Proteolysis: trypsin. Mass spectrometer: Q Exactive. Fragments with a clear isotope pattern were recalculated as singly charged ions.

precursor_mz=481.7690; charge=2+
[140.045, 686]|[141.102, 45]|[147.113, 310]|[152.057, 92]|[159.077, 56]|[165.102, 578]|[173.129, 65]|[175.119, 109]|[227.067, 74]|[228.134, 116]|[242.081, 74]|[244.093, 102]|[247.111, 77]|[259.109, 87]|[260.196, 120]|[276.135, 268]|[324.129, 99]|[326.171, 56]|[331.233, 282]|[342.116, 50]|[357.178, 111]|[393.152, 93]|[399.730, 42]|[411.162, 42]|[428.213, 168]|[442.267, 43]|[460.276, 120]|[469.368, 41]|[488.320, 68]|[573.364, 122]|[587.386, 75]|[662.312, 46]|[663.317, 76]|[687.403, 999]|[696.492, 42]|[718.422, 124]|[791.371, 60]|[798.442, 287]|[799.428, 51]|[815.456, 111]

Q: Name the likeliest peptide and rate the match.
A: FQNLEALK, probability 99%

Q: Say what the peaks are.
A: 147.113 (y1+); 228.134 (internal NL); 259.109 (b2-NH3+); 260.196 (y2+); 276.135 (b2+); 331.233 (y3+); 357.178 (internal NLE); 428.213 (internal NLEA); 442.267 (y4-H2O+); 460.276 (y4+); 573.364 (y5+); 687.403 (y6+); 798.442 (y7-NH3+); 815.456 (y7+)

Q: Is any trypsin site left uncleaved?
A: The peptide contains none.

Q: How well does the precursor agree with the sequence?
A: +0.2 ppm, based on a calculated m/z of 481.7689.

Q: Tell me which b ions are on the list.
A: b2.